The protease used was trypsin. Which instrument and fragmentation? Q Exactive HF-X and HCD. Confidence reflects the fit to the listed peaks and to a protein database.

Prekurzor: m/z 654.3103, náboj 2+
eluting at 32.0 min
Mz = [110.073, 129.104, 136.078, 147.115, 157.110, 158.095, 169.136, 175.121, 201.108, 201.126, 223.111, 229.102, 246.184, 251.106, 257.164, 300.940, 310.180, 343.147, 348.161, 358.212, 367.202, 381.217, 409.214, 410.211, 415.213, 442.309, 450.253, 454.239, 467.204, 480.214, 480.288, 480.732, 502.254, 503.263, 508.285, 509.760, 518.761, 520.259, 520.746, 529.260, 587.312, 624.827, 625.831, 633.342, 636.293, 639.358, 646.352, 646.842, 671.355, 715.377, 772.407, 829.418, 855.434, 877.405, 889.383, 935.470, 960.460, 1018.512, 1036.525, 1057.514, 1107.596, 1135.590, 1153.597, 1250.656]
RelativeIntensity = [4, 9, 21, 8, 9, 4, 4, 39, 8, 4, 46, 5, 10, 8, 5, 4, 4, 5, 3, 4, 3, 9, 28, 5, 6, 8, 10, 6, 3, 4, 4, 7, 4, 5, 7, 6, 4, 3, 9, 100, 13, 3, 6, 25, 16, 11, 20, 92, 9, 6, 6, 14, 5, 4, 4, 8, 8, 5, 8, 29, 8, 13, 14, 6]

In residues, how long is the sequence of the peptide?
Its length is 11 residues.

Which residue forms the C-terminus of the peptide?
Arginine, R.

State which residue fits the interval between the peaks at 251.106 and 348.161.
The observed gap, 97.055, agrees with the residue mass of proline (P), 97.053.

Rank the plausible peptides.
- SYPMNQHGFAR | 0.99

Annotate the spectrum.
175.12 [y1] | 450.25 [y4] | 587.31 [y5] | 715.38 [y6] | 829.42 [y7] | 415.21 [y7++] | 960.46 [y8] | 480.73 [y8++] | 1057.51 [y9] | 529.26 [y9++] | 251.11 [b2] | 348.16 [b3] | 157.11 [y1-H2O] | 158.10 [y1-NH3] | 520.75 [y9-NH3++] | 223.11 [a2] | 201.11 [int. PM-CO] | 229.10 [int. PM] | 343.15 [int. PMN] | 110.07 [imm. H] | 136.08 [imm. Y]

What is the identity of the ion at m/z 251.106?
m/z 251.106 represents b2, namely the first 2 residues (SY), charge 1+.

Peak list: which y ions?
y1, y4, y5, y6, y7, y8 and y9.

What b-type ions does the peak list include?
b2 and b3.